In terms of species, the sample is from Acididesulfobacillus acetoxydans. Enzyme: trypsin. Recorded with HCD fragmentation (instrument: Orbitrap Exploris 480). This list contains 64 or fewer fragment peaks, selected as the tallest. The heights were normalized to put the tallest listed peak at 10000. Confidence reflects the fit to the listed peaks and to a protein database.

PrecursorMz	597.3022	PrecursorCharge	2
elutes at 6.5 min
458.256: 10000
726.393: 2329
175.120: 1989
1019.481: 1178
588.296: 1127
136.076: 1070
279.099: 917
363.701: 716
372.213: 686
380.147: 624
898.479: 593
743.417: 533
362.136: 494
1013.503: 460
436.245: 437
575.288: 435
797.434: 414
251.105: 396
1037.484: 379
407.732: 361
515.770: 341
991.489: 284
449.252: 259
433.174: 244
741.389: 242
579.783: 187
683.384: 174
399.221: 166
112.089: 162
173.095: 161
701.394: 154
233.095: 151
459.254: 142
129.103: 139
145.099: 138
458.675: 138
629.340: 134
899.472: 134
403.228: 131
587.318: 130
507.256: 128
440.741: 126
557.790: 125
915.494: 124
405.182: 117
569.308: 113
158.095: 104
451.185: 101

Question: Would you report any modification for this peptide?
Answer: None.

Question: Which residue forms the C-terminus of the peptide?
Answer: Residue: arginine (R).

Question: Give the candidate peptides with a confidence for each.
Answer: YDTAPSRVER - 99%

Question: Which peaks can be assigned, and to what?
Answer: 112.089 -> Imm-R-NH3 | 136.076 -> Imm-Y | 145.099 -> internal TA-CO | 158.095 -> y1-NH3 | 173.095 -> internal TA | 175.120 -> y1 | 251.105 -> a2 | 279.099 -> b2 | 362.136 -> b3-H2O | 363.701 -> y6-NH3++ | 372.213 -> y6++ | 380.147 -> b3 | 399.221 -> y7-NH3++ | 403.228 -> y3 | 407.732 -> y7++ | 433.174 -> b4-H2O | 449.252 -> y8-H2O++ | 451.185 -> b4 | 458.256 -> y8++ | 507.256 -> y9-NH3++ | 515.770 -> y9++ | 569.308 -> internal PSRVE | 588.296 -> precursor-H2O++ | 629.340 -> y5-NH3 | 726.393 -> y6-NH3 | 743.417 -> y6 | 797.434 -> y7-NH3 | 898.479 -> y8-NH3 | 991.489 -> a9 | 1013.503 -> y9-NH3 | 1019.481 -> b9

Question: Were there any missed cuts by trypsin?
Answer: After R7; 1 in total.

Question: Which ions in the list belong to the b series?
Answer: b2, b3, b4 and b9.

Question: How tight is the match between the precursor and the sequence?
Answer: The calculated m/z equals 597.2991; accordingly, the error equals +5.2 ppm.

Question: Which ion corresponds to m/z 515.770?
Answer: That peak, m/z 515.770, is y9++: the last 9 residues (DTAPSRVER), charge 2+.